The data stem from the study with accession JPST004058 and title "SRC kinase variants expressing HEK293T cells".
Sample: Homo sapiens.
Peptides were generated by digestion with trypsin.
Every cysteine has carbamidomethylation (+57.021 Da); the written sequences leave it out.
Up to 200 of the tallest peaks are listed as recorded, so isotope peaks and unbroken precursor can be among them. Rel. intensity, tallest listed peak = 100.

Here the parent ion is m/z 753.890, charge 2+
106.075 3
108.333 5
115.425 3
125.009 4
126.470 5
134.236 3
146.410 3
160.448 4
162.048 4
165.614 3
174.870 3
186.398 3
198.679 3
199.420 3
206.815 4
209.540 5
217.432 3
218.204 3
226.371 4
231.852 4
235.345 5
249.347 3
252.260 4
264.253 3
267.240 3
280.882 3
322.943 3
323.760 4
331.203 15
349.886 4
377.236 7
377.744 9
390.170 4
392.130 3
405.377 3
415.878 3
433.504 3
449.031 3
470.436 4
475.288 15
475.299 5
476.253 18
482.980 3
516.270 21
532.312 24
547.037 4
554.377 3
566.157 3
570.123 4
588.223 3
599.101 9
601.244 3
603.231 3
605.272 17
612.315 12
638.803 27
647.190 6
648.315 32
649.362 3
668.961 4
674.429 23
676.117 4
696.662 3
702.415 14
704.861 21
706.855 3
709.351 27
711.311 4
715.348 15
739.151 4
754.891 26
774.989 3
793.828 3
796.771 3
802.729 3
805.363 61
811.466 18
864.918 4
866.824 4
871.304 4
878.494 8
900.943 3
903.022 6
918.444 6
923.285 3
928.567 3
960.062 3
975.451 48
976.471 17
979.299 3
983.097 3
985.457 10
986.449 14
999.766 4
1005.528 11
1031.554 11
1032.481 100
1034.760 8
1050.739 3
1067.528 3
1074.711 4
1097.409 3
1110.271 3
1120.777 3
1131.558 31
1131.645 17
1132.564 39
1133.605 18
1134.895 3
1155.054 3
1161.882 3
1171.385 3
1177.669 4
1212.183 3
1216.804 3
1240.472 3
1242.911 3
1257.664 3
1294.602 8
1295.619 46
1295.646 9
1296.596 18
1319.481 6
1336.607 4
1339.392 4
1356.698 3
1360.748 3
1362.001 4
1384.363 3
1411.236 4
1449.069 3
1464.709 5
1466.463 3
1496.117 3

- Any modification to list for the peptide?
  No reportable modification.

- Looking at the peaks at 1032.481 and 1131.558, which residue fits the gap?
  For a gap of 99.077, the match is valine (V), with residue mass 99.068.

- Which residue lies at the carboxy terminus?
  K (lysine).

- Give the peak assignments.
  y5: 605.272
y7: 805.363
y8: 918.444
y9: 975.451
y10: 1032.481
y11: 1131.558
y12: 1294.602
b4: 475.288
b5: 532.312
b7: 702.415
b10: 1031.554
y12-18^2+: 638.803
y11 isotope: 1132.564

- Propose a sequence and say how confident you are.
  VLYVGGLAEEVDDK - confident, 99%

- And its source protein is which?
  Peptidyl-prolyl cis-trans isomerase E (PPIE, Q9UNP9), residues 7 to 20.